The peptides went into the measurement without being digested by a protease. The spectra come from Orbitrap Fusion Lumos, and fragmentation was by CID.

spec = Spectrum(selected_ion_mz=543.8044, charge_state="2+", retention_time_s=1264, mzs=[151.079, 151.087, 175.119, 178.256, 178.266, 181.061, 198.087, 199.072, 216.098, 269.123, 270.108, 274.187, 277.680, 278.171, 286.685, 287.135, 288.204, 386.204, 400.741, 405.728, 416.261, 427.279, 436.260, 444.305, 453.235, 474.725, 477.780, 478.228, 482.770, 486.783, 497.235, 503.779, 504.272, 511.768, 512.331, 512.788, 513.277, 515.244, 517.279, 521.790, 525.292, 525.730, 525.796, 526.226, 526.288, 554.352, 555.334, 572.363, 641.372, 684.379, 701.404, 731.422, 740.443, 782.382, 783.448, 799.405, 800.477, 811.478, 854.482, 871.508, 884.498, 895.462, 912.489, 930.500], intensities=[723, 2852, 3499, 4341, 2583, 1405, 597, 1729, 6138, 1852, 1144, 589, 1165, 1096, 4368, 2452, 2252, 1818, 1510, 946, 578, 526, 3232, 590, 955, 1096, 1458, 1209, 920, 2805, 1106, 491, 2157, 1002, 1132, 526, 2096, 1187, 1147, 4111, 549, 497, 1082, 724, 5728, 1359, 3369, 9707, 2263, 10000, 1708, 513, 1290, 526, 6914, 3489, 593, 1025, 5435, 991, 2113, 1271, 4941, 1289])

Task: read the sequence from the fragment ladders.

The 2+ precursor at m/z 543.8044 corresponds to a neutral mass of 1085.594 Da.

From a start of water plus a proton (19.018), the y ions read from the C-terminal end:
y1 175.119: +156.101 = R
y2 288.204: +113.085 = L/I
y3 444.305: +156.101 = R
y4 572.363: +128.058 = Q
y5 701.404: +129.041 = E
y6 800.477: +99.073 = V
y7 871.508: +71.031 = A
What remains between the final y ion and the whole peptide (MH+)? 215.09 = possibly N + T, or Q + S (order not shown)

From the N-terminus, the b series, with one proton (1.007) as its origin:
b2 216.098: +215.091 = possibly N + T, or Q + S (order not shown)
b3 287.135: +71.037 = A
b4 386.204: +99.069 = V
b5 515.244: +129.040 = E
b7 799.405: +284.161 = possibly Q + R (order not shown)
b8 912.489: +113.084 = L/I
Interval from the last b ion to the full peptide (MH+ less H2O): 156.10 = R

These singly charged ions give only part of the sequence: {215.091}AVEQRLR. Leu and Ile weigh the same, so both are written L.

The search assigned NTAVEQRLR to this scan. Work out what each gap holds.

NT weighs 215.091, for the gap of 215.091.
Its calculated mass is 1085.594 Da, and the precursor gives 1085.594.

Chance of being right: 0.99
Ion assignments: y1+ = 175.119 | y2+ = 288.204 | y3+ = 444.305 | y4+ = 572.363 | y4++ = 286.685 | y5+ = 701.404 | y6+ = 800.477 | y6++ = 400.741 | y7+ = 871.508 | y7++ = 436.260 | y8++ = 486.783 | b2+ = 216.098 | b3+ = 287.135 | b4+ = 386.204 | b5+ = 515.244 | b7+ = 799.405 | b8+ = 912.489 | y3-NH3+ = 427.279 | y4-H2O+ = 554.352 | y4-NH3+ = 555.334 | y4-NH3++ = 278.171 | y5-NH3+ = 684.379 | y6-NH3+ = 783.448 | y7-NH3+ = 854.482 | y8-H2O++ = 477.780 | b2-H2O+ = 198.087 | b2-NH3+ = 199.072 | b3-H2O+ = 269.123 | b3-NH3+ = 270.108 | b5-H2O+ = 497.235 | b7-NH3+ = 782.382 | b8-NH3+ = 895.462 | a8+ = 884.498 | int. VEQR = 513.277